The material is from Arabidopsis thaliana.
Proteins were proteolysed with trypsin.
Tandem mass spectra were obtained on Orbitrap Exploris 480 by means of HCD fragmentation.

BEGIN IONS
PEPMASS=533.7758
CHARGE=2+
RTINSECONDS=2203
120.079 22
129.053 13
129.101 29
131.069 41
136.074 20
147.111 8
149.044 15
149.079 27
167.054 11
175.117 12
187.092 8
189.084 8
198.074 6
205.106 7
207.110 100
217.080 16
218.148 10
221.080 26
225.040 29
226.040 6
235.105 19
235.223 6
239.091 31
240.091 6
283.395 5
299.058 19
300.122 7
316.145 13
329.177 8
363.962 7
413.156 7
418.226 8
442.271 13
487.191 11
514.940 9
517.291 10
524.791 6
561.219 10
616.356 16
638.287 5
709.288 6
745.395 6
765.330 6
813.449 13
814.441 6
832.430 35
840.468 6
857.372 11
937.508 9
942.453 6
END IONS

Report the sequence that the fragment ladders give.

A neutral mass of 1065.537 Da follows from the precursor at m/z 533.7758 with charge 2+.

Starting from water plus a proton (19.018), the y series reads from the C-terminus:
y1 147.111: +128.093 = K
y2 218.148: +71.037 = A
y4 418.226: +200.078 = tentatively A + E, order unknown
y5 517.291: +99.065 = V
y6 616.356: +99.065 = V
y7 745.395: +129.039 = E
y8 832.430: +87.035 = S
Going from the last y ion to the whole peptide (MH+): 234.11 = tentatively A + Y, or F + S, or H + P, order unknown

What the steps support is {234.11}SEVV{200.078}AK; they leave the rest open.

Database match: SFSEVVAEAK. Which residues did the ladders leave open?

Gap 234.11 -> SF (234.100)
Gap 200.078 -> AE (200.080)
Peptide mass: 1065.534 Da (calculated).

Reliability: high
Fragment matches: F immonium at 120.08, y1-H2O at 129.10, y1 at 147.11, a2 at 207.11, y2 at 218.15, b2 at 235.11, int SEV at 316.15, y3-H2O at 329.18, y4 at 418.23, y5 at 517.29, y6 at 616.36, y7 at 745.40, y8 at 832.43